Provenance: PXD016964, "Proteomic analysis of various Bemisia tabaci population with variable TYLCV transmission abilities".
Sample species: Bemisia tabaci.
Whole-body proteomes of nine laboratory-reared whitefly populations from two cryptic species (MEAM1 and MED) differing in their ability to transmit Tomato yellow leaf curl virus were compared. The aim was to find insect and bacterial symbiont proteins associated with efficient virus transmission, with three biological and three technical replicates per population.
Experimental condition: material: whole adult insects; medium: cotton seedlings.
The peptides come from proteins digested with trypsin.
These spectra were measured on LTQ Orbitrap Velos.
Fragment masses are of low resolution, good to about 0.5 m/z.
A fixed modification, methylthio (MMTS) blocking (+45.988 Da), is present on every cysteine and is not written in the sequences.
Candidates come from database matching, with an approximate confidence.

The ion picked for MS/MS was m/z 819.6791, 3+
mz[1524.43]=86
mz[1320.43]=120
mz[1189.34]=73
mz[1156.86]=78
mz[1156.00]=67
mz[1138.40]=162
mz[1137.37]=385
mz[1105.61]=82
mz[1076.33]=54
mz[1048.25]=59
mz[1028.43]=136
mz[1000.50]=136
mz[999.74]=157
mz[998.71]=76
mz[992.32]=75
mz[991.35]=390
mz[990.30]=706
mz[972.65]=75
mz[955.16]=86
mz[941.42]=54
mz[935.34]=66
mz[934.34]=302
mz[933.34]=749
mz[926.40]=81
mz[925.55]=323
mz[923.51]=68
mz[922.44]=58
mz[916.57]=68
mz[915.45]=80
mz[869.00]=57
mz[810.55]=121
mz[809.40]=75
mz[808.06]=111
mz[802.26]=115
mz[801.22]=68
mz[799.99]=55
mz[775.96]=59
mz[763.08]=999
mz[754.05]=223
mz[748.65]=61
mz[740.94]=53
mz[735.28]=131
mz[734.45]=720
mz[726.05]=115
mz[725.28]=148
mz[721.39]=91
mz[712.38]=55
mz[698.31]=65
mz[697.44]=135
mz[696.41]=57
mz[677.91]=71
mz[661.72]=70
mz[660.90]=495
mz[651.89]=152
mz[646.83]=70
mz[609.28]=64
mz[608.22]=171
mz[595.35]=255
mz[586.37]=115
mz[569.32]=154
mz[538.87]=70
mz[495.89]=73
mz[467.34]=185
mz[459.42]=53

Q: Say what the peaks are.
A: [(608.22, "y6+"), (721.39, "y7+ +I"), (933.34, "y9+ +PD"), (467.34, "y9++"), (990.30, "y10+ +G"), (495.89, "y10++"), (1137.37, "y11+ +F"), (569.32, "y11++"), (1076.33, "b9+"), (538.87, "b9++"), (1189.34, "b10+ +I"), (595.35, "b10++"), (1320.43, "b11+ +M"), (660.90, "b11++"), (734.45, "b12++ +F"), (1524.43, "b13+ +G"), (763.08, "b13++"), (869.00, "b15++ +PD"), (925.55, "b16++ +I"), (999.74, "b17++ +C"), (1028.43, "b18++ +G"), (1105.61, "b20++ +PG"), (1156.00, "b21++ +T"), (915.45, "y9-H2O+"), (651.89, "b11-H2O++"), (725.28, "b12-H2O++"), (754.05, "b13-H2O++"), (802.26, "b14-H2O++"), (586.37, "b5+ or b10-H2O++"), (609.28, "y6+ M+1"), (934.34, "y9+ M+1"), (991.35, "y10+ M+1"), (1138.40, "y11+ M+1")]

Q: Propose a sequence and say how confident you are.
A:
1) DM[+15.9949]HGETPYEIMFGPDICGPGTK: very high, 98%

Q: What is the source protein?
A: Calreticulin (BEMITA_LOCUS9608, A0A7S5LJX4), residues 119 to 140.

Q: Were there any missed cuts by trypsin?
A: None.